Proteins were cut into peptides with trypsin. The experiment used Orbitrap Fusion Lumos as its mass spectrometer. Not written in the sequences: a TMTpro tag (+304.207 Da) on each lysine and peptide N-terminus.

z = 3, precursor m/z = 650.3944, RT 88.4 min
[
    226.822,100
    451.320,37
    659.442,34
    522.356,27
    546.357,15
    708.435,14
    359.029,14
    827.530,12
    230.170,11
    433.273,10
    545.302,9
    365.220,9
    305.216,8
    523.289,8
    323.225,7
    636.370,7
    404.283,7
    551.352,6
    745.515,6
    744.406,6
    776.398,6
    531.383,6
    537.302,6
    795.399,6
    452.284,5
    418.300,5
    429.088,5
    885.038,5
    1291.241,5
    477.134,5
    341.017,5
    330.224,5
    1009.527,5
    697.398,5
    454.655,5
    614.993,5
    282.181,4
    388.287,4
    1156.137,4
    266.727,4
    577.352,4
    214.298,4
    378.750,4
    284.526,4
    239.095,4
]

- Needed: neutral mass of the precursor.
  1948.161 Da, from (m/z − 1.00728) × 3.

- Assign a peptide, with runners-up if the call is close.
  QLLPALTEAWAK, 99%

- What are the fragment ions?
  282.181 [int. LPA]; 305.216 [whole tag]; 433.273 [b(1)]; 451.320 [y(1)]; 522.356 [y(2)]; 546.357 [b(2)]; 659.442 [b(3)]; 708.435 [y(3)]; 827.530 [b(5)]